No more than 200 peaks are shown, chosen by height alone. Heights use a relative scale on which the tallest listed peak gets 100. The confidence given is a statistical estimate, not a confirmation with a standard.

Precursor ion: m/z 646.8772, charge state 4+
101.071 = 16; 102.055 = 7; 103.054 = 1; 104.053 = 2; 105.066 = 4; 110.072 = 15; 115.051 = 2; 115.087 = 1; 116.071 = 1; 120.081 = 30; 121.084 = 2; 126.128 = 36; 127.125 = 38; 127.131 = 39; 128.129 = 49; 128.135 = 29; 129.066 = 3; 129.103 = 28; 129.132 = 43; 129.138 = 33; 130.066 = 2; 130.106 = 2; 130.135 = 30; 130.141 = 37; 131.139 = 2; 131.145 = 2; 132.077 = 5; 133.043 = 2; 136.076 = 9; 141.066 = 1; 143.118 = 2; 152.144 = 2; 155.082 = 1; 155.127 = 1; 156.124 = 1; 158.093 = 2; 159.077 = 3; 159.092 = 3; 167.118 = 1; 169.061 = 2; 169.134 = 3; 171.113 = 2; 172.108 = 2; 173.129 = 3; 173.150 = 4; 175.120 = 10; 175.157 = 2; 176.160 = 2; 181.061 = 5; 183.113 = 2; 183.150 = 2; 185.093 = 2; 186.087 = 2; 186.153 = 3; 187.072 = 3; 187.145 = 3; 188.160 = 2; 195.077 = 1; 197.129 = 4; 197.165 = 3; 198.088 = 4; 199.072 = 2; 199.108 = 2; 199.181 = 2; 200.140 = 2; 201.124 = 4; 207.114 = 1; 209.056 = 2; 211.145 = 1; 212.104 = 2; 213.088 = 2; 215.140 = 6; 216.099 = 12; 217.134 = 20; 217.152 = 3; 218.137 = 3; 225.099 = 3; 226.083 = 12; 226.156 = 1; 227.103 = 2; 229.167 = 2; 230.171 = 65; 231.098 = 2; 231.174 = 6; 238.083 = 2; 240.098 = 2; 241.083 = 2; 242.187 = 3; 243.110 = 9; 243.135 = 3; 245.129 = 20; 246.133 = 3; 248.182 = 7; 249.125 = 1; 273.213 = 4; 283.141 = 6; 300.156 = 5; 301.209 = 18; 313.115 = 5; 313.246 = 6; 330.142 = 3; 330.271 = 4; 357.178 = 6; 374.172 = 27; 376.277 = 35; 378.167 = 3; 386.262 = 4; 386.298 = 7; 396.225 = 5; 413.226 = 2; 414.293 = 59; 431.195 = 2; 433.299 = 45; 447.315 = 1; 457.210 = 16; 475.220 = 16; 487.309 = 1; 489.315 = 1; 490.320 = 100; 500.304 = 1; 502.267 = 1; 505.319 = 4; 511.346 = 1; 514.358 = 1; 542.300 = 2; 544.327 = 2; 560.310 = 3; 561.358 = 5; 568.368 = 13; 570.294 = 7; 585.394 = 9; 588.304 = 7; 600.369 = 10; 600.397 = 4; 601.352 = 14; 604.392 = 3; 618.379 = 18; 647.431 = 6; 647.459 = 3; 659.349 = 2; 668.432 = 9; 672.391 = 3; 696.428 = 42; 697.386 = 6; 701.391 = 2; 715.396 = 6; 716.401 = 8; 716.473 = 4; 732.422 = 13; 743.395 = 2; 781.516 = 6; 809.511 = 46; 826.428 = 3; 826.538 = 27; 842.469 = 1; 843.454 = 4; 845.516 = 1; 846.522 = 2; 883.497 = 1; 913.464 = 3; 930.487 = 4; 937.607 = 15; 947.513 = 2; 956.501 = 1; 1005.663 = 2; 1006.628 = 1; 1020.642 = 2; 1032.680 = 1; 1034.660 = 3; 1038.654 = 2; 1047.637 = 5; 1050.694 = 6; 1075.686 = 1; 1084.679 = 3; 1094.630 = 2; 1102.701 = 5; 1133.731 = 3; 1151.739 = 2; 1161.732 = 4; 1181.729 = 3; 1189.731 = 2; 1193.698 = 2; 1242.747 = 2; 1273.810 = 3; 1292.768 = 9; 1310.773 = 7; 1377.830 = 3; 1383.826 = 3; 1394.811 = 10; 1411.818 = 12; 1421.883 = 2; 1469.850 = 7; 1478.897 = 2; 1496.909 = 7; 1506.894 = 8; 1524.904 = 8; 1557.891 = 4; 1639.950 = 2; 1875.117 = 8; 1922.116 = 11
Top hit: ALPGQLK(tmt)PFETLLSQNQGGK(tmt) (0.99)
Molecular formula: C111[13C]8H196N28[15N]2O33; Matched intensity: 53%; Cleavages seen: 12 of 19; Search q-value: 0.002; Residues the ladder does not order: A1-K7, S14-Q15
Identified fragments: 490.320 y3, 230.171 tag ion, 128.129 reporter ion, 433.299 y2, 129.132 reporter ion, 127.131 reporter ion, 127.125 reporter ion, 130.141 reporter ion, 126.128 reporter ion, 376.277 y1, 129.138 reporter ion, 120.081 imm F, 130.135 reporter ion, 128.135 reporter ion, 374.172 int(PFE), 618.379 y4, 475.220 int(PFET), 101.071 imm Q, 937.607 b7, 601.352 y4-NH3, 732.422 y5, 1411.818 b11, 600.369 y4-H2O, 243.110 int(QGG), 1292.768 b10-H2O, 1506.894 b12-H2O, 1524.904 b12, 1310.773 b10, 588.304 int(PFETL), 102.055 imm E, 1496.909 a12, 283.141 int(PGQ), 715.396 y5-NH3, 231.174 tag ion isotope, 396.225 int(LPGQ), 843.454 y6-NH3, 930.487 y7-NH3, 1034.660 b8, 330.142 int(SQN), 1383.826 a11, 1181.729 b9, 378.167 int(FET), 217.152 y2(2+), 121.084 imm F isotope, 131.139 reporter ion, 947.513 y7, 131.145 reporter ion, 701.391 int(PFETLL), 167.118 b2-H2O

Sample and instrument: The sample is from Homo sapiens. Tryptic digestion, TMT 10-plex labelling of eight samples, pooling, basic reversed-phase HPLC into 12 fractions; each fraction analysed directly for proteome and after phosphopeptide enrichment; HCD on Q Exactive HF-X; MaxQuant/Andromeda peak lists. Sample details: strain: iPSC line with NKX2-1 GFP and SFTPC tdTomato reporters; material: iPSC-derived alveolar epithelial type 2 cells; genotype: doxycycline-inducible KRAS G12D in AAVS1; extract: whole proteome; tmt mix: doxycycline vs vehicle. Digestion protease: trypsin. The mass spectrometer used for acquisition was Q Exactive HF-X. The software merged each recognised isotope cluster into one peak at charge 1.